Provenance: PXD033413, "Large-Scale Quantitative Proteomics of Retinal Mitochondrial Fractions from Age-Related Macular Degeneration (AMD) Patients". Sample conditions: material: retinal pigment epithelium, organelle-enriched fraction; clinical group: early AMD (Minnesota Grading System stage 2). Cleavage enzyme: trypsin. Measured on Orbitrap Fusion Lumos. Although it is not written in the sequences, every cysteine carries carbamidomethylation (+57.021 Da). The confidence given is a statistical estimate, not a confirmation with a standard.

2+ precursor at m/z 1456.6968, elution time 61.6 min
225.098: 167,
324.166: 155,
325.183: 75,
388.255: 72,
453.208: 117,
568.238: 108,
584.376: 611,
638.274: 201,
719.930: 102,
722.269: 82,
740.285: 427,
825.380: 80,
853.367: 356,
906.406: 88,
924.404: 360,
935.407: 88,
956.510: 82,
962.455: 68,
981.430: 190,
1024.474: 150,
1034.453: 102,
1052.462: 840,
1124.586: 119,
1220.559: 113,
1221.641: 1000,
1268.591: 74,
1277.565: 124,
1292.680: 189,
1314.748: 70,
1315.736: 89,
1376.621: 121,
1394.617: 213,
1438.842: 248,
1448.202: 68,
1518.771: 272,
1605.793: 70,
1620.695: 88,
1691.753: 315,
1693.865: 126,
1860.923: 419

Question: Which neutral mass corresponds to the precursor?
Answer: 2911.379 Da, calculated as (m/z − 1.00728) × 2.

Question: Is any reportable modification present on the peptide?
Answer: No modifications to list.

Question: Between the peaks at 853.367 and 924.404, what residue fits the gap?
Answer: It works out to 71.037, which fits alanine (A) (residue mass 71.037).

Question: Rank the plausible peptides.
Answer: SHVEDGDIAGAPASSPEAPPAEQDPVQLK
ID confidence: very high

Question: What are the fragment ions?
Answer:
1221.641  y11
1052.462  b11
584.376  y5
740.285  b7
1860.923  y18
924.404  b9
853.367  b8
1691.753  b18
1518.771  y14
1394.617  b15
638.274  internal PPAEQD
981.430  b10
1292.680  y12
225.098  b2
324.166  b3
1024.474  a11
1376.621  b15-H2O
1124.586  y10
453.208  b4
1220.559  b13
568.238  b5
1034.453  b11-H2O
906.406  b9-H2O
1620.695  b17
956.510  y8
722.269  b7-H2O
388.255  y3
1605.793  y15
1448.202  precursor-NH3++

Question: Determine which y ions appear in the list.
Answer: y3, y5, y8, y10, y11, y12, y14, y15 and y18.